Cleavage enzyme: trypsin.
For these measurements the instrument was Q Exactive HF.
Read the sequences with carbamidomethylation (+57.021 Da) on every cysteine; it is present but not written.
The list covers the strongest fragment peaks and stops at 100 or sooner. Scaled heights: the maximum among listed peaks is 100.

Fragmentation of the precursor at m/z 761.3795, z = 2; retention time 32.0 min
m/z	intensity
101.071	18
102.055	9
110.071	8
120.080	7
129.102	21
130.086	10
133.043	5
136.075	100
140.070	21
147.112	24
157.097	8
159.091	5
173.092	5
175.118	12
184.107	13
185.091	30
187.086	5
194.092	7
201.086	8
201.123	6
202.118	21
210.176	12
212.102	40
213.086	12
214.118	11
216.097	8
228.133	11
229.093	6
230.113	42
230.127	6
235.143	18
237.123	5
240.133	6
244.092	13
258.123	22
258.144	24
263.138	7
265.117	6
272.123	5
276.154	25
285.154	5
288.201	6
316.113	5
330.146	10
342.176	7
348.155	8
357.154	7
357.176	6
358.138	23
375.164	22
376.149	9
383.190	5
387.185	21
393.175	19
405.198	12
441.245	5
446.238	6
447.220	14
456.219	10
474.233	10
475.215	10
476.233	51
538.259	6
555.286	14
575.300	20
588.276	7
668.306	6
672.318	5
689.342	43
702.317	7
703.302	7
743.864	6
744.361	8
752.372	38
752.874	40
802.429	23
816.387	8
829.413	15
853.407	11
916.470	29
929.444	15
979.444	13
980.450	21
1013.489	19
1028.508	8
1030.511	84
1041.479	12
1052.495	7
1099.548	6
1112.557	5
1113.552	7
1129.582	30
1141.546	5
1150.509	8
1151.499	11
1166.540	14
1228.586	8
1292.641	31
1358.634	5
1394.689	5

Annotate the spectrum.
y1 at 147.112, y2 at 276.154, y3 at 405.198, y4 at 476.233, y5 at 575.300, y6 at 689.342, y7 at 802.429, y8 at 916.470, y9 at 1030.511, y10 at 1129.582, y11 at 1292.641, b2 at 230.113, b3 at 393.175, y1-H2O at 129.102, y1-NH3 at 130.086, y2-H2O at 258.144, y3-H2O at 387.185, y6-NH3 at 672.318, y9-NH3 at 1013.489, y10-NH3 at 1112.557, b2-H2O at 212.102, b2-NH3 at 213.086, b3-H2O at 375.164, b3-NH3 at 376.149, b4-H2O at 474.233, b4-NH3 at 475.215, b5-H2O at 588.276, b6-H2O at 702.317, b6-NH3 at 703.302, b7-NH3 at 816.387, b8-H2O at 929.444, b9-H2O at 1028.508, b10-H2O at 1099.548, b11-H2O at 1228.586, a1 at 101.071, a2 at 202.118, prec-H2O²⁺ at 752.372, int. AE-CO at 173.092, int. AE at 201.086, int. VN at 214.118, int. NL at 228.133, int. NN at 229.093, int. YV-CO at 235.143, int. TY-CO at 237.123, int. YV at 263.138, int. TY at 265.117, int. NVA at 285.154, int. NNL at 342.176, int. VNNL at 441.245, int. NNLN at 456.219, Imm-E at 102.055, Imm-Y at 136.075, prec-H2O²⁺ M+1 at 752.874, y10-NH3 M+1 at 1113.552

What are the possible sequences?
QTYVNNLNVAEEK (confidence 99%)

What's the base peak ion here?
m/z 136.075 is labelled Imm-Y, which refers to the immonium ion of tyrosine.

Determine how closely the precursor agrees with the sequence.
The error is -1.7 ppm, given a calculated m/z of 761.3808.

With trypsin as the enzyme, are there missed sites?
The peptide contains none.

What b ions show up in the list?
b2 and b3.